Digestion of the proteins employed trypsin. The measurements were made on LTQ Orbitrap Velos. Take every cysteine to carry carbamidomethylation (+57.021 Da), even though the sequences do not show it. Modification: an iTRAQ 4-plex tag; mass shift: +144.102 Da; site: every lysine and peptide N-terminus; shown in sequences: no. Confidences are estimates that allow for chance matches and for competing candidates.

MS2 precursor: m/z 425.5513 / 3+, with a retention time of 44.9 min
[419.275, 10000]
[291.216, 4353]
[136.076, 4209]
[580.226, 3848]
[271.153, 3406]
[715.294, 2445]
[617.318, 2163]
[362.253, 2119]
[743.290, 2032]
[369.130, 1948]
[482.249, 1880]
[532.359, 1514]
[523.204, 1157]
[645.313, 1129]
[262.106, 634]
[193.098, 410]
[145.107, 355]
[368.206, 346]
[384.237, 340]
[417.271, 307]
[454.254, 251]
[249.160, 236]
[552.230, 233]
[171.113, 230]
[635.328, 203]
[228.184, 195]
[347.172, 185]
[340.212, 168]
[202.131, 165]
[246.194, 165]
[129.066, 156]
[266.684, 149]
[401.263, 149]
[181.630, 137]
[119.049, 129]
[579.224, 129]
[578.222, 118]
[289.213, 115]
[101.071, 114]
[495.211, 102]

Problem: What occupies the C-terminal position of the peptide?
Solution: K, lysine.

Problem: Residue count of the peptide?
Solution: The peptide has 10 residues.

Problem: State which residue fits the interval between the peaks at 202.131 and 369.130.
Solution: Delta = 166.999; match: serine (S) with phosphorylation (residue mass 166.998).

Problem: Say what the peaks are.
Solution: y1 291.22, y2 362.25, y2^2+ 181.63, y3 419.28, y4 532.36, y4^2+ 266.68, b1 202.13, b2 369.13, b4 523.20, b5 580.23, b6 743.29, y3-18 401.26, b2-98 271.15, b3-98 368.21, b5-98 482.25, b6-98 645.31, a4 495.21, a5 552.23, a6 715.29, int. GA-28 101.07, int. GA 129.07, int. LG 171.11, imm(Y) 136.08

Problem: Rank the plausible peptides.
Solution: GS[Phospho]PGGYLGAK
Confidence: 0.99
Other candidates: nothing close

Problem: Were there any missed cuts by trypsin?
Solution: No site was missed.

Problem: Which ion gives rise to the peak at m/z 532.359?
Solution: The signal at m/z 532.359 is annotated y4: the last 4 residues (LGAK), charge 1+.

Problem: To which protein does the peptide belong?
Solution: Glycylpeptide N-tetradecanoyltransferase 2 (NMT2, O60551), residues 37 to 46.